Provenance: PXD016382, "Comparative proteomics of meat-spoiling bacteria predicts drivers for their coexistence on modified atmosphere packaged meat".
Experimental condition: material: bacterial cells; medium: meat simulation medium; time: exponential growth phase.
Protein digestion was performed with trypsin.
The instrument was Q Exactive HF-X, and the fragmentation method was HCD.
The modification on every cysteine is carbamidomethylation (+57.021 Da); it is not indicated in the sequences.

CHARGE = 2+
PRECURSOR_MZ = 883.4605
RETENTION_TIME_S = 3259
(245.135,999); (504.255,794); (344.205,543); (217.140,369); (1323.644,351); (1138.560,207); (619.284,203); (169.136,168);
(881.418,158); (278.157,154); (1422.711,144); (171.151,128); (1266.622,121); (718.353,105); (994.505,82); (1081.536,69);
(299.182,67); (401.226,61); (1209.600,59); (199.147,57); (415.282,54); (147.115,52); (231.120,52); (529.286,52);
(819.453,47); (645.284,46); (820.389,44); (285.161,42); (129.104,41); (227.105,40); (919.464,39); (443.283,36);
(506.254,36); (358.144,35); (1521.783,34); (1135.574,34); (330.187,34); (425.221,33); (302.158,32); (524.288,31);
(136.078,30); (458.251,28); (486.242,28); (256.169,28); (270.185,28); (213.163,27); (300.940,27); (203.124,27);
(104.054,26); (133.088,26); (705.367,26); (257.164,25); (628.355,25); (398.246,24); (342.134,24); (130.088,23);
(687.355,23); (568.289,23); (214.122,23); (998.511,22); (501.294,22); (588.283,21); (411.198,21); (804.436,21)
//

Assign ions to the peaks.
147.115 is y1 +K, 278.157 is y2 +M, 504.255 is y4 +PE, 619.284 is y5 +D, 718.353 is y6 +V, 881.418 is y7 +Y, 994.505 is y8 +L, 1081.536 is y9 +S, 1138.560 is y10 +G, 1209.600 is y11 +A, 1266.622 is y12 +G, 1323.644 is y13 +G, 1422.711 is y14 +V, 1521.783 is y15 +V, 245.135 is b2 +LM, 344.205 is b3 +V, 628.355 is b7, 129.104 is y1-H2O, 130.088 is y1-NH3, 486.242 is y4-H2O, 217.140 is a2, 171.151 is int(VV-CO), 199.147 is int(VV), 203.124 is int(MV-CO), 214.122 is int(VGG), 227.105 is int(PE), 231.120 is int(MV), 256.169 is int(VVG), 285.161 is int(VGGA), 330.187 is int(MVV), 342.134 is int(DPE), 104.054 is imm(M), 136.078 is imm(Y)

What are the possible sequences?
LMVVGGAGSLYVDPEMK
Probability: 99%

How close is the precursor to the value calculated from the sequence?
Error +15.5 ppm vs. calculated m/z 883.4468.

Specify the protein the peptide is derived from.
NAD(P)-dependent oxidoreductase (MX635_01610, A0AAW8R6Z9, Carnobacterium divergens), residues 96 to 112; the same sequence is also encoded elsewhere (other genes: 1).